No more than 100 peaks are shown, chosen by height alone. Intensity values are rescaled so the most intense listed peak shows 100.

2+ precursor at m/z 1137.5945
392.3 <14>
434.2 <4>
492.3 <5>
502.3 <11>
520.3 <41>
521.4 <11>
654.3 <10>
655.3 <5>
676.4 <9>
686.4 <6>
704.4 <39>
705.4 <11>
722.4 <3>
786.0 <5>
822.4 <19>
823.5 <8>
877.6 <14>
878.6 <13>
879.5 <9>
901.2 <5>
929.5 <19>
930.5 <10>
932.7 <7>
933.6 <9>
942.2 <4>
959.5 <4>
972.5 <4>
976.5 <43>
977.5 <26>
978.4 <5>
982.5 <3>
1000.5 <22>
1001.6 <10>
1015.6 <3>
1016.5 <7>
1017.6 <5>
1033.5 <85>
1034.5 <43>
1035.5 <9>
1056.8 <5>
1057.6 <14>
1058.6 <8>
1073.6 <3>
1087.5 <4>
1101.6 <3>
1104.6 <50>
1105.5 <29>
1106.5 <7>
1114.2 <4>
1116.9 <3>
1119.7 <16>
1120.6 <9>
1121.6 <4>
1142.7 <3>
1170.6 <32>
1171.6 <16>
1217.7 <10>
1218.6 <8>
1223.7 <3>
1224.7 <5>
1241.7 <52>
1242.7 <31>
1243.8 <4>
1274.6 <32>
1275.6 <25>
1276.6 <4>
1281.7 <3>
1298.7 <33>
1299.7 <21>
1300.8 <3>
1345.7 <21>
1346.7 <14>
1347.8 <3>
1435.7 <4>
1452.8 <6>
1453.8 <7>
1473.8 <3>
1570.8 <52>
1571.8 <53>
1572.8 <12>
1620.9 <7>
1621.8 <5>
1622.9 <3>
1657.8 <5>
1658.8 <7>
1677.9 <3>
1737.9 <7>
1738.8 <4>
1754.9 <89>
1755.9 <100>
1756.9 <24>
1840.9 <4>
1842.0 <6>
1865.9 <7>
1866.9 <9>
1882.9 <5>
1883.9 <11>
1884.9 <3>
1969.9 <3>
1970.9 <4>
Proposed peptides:
  (+304.21)-SQPSPQAGLAGPGPAGYSTAR (0.99)
Chemical formula: C92[13C]7H157N27[15N]2O32
Explained intensity: 86%
Taxon: Homo sapiens
Peak identities: 392.3 b1, 434.2 y4, 492.3 a2, 502.3 b2-18, 520.3 b2, 521.4 b2 13C, 654.3 y6, 655.3 y6 13C, 676.4 a4, 686.4 b4-18, 704.4 b4, 705.4 b4 13C, 786.0 y17(2+), 822.4 y8, 823.5 y8 13C, 879.5 y9, 929.5 b6, 930.5 b6 13C, 942.2 y20(2+), 959.5 y10-17, 972.5 a7, 976.5 y10, 977.5 y10 13C, 982.5 b7-18, 1000.5 b7, 1001.6 b7 13C, 1015.6 y11-18, 1016.5 y11-17, 1017.6 y11-17 13C, 1033.5 y11, 1034.5 y11 13C, 1057.6 b8, 1058.6 b8 13C, 1087.5 y12-17, 1104.6 y12, 1105.5 y12 13C, 1142.7 a9, 1170.6 b9, 1171.6 b9 13C, 1217.7 y13, 1218.6 y13 13C, 1223.7 b10-18, 1224.7 b10-17, 1241.7 b10, 1242.7 b10 13C, 1274.6 y14, 1275.6 y14 13C, 1281.7 b11-17, 1298.7 b11, 1299.7 b11 13C, 1345.7 y15, 1346.7 y15 13C, 1435.7 b13-17, 1452.8 b13, 1473.8 y16, 1570.8 y17, 1571.8 y17 13C, 1620.9 b15, 1621.8 b15 13C, 1657.8 y18, 1658.8 y18 13C, 1677.9 b16, 1737.9 y19-17, 1738.8 y19-17 13C, 1754.9 y19, 1755.9 y19 13C, 1840.9 b17, 1865.9 y20-17, 1866.9 y20-17 13C, 1882.9 y20

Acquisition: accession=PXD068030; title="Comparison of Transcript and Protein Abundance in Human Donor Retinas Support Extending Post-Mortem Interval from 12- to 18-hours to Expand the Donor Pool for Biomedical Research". This one is from Homo sapiens. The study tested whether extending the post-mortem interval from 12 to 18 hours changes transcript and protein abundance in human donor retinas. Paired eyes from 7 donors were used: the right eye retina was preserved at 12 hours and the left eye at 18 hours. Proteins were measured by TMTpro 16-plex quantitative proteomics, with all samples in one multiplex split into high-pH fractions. Sample conditions: material: retina (macular punch inferior to fovea); mixed in multiplex: post-mortem interval 12 h and 18 h, 7 donors; fraction: high pH fraction 21% acetonitrile. Peptides were produced with trypsin as the protease. Run on Orbitrap Eclipse, fragmented with CID. MS2 resolution: low (0.5 m/z tolerance).